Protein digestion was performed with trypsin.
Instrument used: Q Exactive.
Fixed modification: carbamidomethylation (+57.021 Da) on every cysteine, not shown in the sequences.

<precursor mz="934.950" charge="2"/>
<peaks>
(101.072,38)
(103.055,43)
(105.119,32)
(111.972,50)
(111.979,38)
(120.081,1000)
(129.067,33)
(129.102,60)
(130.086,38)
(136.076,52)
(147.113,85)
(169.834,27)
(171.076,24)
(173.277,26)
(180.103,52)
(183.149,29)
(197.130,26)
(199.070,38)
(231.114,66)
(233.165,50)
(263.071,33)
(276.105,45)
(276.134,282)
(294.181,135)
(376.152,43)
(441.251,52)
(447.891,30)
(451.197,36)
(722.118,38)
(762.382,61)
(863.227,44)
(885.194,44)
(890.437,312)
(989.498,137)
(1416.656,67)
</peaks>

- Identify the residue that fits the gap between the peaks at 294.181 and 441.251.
  Difference 147.070, in line with phenylalanine (F) (residue mass 147.068).

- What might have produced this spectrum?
  GAFIM[Oxidation]DTQVGAGYTFFK
Confidence in the match: very strong
Also possible: none

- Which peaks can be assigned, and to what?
  120.081: immonium F | 890.437: y8 | 276.134: b3 | 989.498: y9 | 294.181: y2 | 147.113: y1 | 762.382: y6 | 129.102: y1-H2O | 441.251: y3 | 136.076: immonium Y | 376.152: int. IM[Oxidation]D | 101.072: a2 | 130.086: y1-NH3 | 129.067: b2 | 263.071: int. M[Oxidation]D